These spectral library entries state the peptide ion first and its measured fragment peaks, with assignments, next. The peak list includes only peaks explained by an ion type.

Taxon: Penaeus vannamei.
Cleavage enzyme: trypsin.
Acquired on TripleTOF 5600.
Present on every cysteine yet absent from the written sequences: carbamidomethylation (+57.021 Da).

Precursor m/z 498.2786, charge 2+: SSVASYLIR
175.072 / 128 [b2];
256.129 / 362 [b3-H2O];
271.179 / 96 [y2-NH3];
274.136 / 87 [b3];
304.128 / 68 [int ASY-H2O];
322.138 / 73 [int ASY];
564.345 / 242 [y4];
651.380 / 848 [y5];
722.431 / 999 [y6];
821.453 / 78 [b8];
821.490 / 104 [y7]
Confidence: 99%

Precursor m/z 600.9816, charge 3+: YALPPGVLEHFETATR
110.074 / 21 [imm. H];
136.079 / 87 [imm. Y];
183.151 / 15 [int LP-CO];
207.116 / 179 [a2];
211.145 / 16 [int LP];
235.112 / 298 [b2];
254.153 / 58 [int PGV];
348.195 / 50 [b3];
351.204 / 32 [int PPGV];
367.235 / 15 [int PGVL];
448.254 / 73 [y4];
496.278 / 15 [int PGVLE];
577.295 / 75 [y5];
593.330 / 39 [int PPGVLE];
633.335 / 20 [int PGVLEH];
724.361 / 130 [y6];
861.421 / 160 [y7];
990.462 / 115 [y8];
1103.542 / 120 [y9];
1259.642 / 55 [y11];
1338.692 / 18 [y12-H2O];
1356.697 / 529 [y12];
1435.741 / 23 [y13-H2O];
1453.749 / 999 [y13];
1566.826 / 88 [y14]
Confidence: 99%

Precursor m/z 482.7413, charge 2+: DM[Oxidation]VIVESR
175.119 / 25 [y1];
185.166 / 15 [int VI-CO];
199.073 / 67 [b2-CH4SO];
213.160 / 31 [int VI];
245.124 / 36 [y2-NH3];
262.153 / 232 [y2];
263.072 / 598 [b2];
298.142 / 36 [b3-CH4SO];
334.144 / 16 [a3];
362.137 / 325 [b3];
374.164 / 14 [y3-NH3];
391.195 / 123 [y3];
473.240 / 25 [y4-NH3];
475.223 / 62 [b4];
490.262 / 581 [y4];
603.347 / 882 [y5];
702.416 / 999 [y6];
964.479 / 173 [p]
Confidence: 99%